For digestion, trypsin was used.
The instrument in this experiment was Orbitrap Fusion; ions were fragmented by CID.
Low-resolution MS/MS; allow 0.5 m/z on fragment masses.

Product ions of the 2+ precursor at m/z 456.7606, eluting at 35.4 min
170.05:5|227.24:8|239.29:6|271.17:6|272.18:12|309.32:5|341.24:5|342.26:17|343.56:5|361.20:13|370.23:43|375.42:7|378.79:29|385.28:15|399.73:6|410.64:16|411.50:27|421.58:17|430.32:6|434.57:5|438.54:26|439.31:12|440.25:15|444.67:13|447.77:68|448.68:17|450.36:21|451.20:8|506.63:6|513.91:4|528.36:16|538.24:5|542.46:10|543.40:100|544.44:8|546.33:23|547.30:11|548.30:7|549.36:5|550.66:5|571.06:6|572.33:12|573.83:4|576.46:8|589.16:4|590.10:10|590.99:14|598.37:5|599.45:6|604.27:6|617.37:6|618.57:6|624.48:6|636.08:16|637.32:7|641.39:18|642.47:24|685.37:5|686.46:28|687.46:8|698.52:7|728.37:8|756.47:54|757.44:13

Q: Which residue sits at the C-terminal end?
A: Arginine (R).

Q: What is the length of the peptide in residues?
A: The peptide has 9 residues.

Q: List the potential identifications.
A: GVNVSALSR(+10.01) - confident

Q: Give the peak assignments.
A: 272.18 = y2, 385.28 = y3, 543.40 = y5, 642.47 = y6, 756.47 = y7, 378.79 = y7^2, 271.17 = b3, 370.23 = b4, 528.36 = b6, 641.39 = b7, 728.37 = b8, 440.25 = b5-NH3, 342.26 = a4, 447.77 = precursor-H2O^2, 544.44 = y5 M+1, 757.44 = y7 M+1

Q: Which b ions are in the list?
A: b3, b4, b6, b7 and b8.